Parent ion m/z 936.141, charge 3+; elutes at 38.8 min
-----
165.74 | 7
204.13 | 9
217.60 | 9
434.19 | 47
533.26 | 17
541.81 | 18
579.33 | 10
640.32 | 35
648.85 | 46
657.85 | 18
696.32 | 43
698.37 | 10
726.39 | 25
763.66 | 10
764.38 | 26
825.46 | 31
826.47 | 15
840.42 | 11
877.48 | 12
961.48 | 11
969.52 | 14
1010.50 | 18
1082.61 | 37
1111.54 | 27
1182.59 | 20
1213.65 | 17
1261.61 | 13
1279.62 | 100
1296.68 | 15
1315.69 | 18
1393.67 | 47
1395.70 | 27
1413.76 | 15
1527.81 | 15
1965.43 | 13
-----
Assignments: 204.13 -> y2 | 434.19 -> y4 | 533.26 -> y5 | 696.32 -> y6 | 1010.50 -> y9 | 1111.54 -> y10 | 1279.62 -> y12 | 640.32 -> y12^2 | 1393.67 -> y13 | 579.33 -> b5 | 726.39 -> b6 | 825.46 -> b7 | 969.52 -> b9 | 1082.61 -> b10 | 541.81 -> b10^2 | 1213.65 -> b11 | 657.85 -> b12^2 | 1413.76 -> b13 | 1527.81 -> b14 | 1261.61 -> y12-H2O | 1296.68 -> b12-H2O | 648.85 -> b12-H2O^2 | 698.37 -> b13-H2O^2
ID: VTHQLFVSGLMTVNPATNTVYVN(deam)N(deam)GK (confidence 0.98)
Elemental formula: C124H196N32O40S | Monoisotopic mass: 2805.4007 Da | Matched intensity: 78% | Source protein: YncE family protein (FEAC_11740, A0A0D8FUT1) | Position in protein: 263-288

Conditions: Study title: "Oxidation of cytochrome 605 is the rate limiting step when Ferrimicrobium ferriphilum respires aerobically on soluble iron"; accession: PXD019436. The sample was prepared from Ferrimicrobium acidiphilum DSM 19497. Conditions of this sample: strain: DSM 19497; material: cells. Proteins were digested with trypsin. Fragmentation was carried out by HCD, with Orbitrap Fusion as the instrument.